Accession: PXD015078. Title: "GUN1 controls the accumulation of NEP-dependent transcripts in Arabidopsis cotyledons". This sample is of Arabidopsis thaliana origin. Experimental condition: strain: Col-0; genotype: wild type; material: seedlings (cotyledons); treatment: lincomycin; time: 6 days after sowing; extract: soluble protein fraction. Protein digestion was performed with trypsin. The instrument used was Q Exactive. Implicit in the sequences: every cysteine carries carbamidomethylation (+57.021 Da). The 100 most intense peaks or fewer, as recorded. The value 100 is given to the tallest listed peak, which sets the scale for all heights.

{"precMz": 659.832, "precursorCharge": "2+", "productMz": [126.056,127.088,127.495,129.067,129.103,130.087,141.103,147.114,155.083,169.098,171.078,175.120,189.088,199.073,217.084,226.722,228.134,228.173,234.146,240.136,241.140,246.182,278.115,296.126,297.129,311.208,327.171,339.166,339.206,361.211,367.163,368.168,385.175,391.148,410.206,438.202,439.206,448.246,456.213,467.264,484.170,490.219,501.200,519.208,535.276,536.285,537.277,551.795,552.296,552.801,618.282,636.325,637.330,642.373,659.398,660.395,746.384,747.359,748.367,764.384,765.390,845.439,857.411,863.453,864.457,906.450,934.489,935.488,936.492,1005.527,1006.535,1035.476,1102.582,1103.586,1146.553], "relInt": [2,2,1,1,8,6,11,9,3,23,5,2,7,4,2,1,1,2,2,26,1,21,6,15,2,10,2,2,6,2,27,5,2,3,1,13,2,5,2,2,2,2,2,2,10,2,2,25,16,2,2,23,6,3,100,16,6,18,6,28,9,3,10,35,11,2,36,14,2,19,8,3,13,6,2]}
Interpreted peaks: 147.114 is y(1) +K, 246.182 is y(2) +V, 361.211 is y(3) +D, 448.246 is y(4) +S, 535.276 is y(5) +S, 636.325 is y(6) +T, 764.384 is y(7) +Q, 863.453 is y(8) +V, 934.489 is y(9) +A, 1005.527 is y(10) +A, 1102.582 is y(11) +P, 551.795 is y(11)²⁺, 217.084 is b(2) +ES, 385.175 is b(4) +PA, 456.213 is b(5) +A, 129.103 is y(1)-H2O, 130.087 is y(1)-NH3, 228.173 is y(2)-H2O, 747.359 is y(7)-NH3, 845.439 is y(8)-H2O, 199.073 is b(2)-H2O, 296.126 is b(3)-H2O, 367.163 is b(4)-H2O, 438.202 is b(5)-H2O, 189.088 is a(2), 141.103 is int PA-CO, 169.098 is int PA, 228.134 is int VQ, 240.136 is int PAA, 327.171 is int SPAA, 339.206 is int PAAV, 391.148 is int TSSD, 467.264 is int PAAVQ, 241.140 is int PAA isotope, 297.129 is b(3)-H2O isotope, 368.168 is b(4)-H2O isotope, 439.206 is b(5)-H2O isotope, 552.296 is y(11)²⁺ isotope, 552.801 is y(11)²⁺ 2nd isotope, 637.330 is y(6) isotope, 748.367 is y(7)-NH3 isotope, 765.390 is y(7) isotope, 864.457 is y(8) isotope, 935.488 is y(9) isotope, 936.492 is y(9) 2nd isotope, 1006.535 is y(10) isotope, 1103.586 is y(11) isotope
Peptide call: ESPAAVQTSSDVK
Estimated confidence: 99%
Mods: none
Elemental formula: C54H91N15O23
Calculated monoisotopic mass: 1317.6412 Da
Matched intensity: 72%
Backbone bonds with an ion: 11 of 12
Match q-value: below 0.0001
Observed mass: 1317.649 Da